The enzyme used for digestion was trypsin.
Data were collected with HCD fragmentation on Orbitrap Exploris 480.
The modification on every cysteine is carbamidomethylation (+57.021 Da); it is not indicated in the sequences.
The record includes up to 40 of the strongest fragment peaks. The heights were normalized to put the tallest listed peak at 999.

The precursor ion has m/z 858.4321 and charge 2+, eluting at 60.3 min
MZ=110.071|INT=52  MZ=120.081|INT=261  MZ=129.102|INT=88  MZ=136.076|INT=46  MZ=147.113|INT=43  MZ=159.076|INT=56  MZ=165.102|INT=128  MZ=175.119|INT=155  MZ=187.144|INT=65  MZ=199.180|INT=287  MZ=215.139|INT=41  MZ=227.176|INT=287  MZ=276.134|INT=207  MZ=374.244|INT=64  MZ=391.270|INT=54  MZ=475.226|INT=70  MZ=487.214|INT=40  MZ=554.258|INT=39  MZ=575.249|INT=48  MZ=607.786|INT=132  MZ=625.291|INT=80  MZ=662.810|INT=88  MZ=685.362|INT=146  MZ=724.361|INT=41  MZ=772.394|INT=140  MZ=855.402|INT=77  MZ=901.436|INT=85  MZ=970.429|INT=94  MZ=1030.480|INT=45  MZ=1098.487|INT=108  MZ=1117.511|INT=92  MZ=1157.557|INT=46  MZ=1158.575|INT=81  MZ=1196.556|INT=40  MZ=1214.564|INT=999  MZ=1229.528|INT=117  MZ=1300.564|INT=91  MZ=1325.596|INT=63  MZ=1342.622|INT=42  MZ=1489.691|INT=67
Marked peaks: 1214.56 [y12], 199.18 [a2], 227.18 [b2], 120.08 [immonium F], 276.13 [FQ internal], 175.12 [y1], 685.36 [y7], 772.39 [y8], 607.79 [y12(2+)], 1117.51 [y11], 662.81 [y13-18(2+)], 901.44 [y9], 475.23 [y5], 1489.69 [y14], 374.24 [b3], 1325.60 [y13-17], 1030.48 [y10], 1342.62 [y13], 1196.56 [y12-18]
ID: LIFQPSEESPIGGADR
Estimated confidence: almost certain, 99%
Not ruled out: none found
Chemical formula: C75H118N20O26 | Precursor error: -1.7 ppm | Matched intensity: 69% | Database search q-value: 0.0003 | Neutral mass: 1714.850 Da | Order not shown by the fragments: P10-I11, G12-D15